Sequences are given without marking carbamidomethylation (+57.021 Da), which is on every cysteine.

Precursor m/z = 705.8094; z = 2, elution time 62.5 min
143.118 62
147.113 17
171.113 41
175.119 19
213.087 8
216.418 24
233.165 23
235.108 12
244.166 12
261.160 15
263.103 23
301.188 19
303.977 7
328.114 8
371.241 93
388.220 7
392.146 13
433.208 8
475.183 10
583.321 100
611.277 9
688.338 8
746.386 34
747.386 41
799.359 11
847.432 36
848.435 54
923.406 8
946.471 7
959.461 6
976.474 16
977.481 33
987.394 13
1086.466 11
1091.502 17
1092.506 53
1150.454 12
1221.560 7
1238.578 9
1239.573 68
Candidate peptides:
  LFYGM(+15.99)SSEMAMK	40%
  LFYGMSSEM(+15.99)AMK	25%
  LFYGMSSEMAM(+15.99)K	25%
The fragments leave the site open.
Taxon: Bos taurus
Observed mass: 1409.604 Da
What each peak is, taking the likeliest candidate:
147.113  y1
987.394  y9
1150.454  y10
261.160  b2
1086.466  y10-CH4SO
233.165  a2
Likely also present: AVFDETYPDPVR (2+, m/z 704.84): b2 171.113, y1 175.119, y3 371.241, b4 433.208, y5 583.321, y6 746.386, y7 847.432, y8 976.474, y9 1091.502

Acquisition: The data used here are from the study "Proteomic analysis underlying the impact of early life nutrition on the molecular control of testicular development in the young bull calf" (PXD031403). Taxon: Bos taurus. The digestion used trypsin. Data were collected with HCD fragmentation on Q Exactive.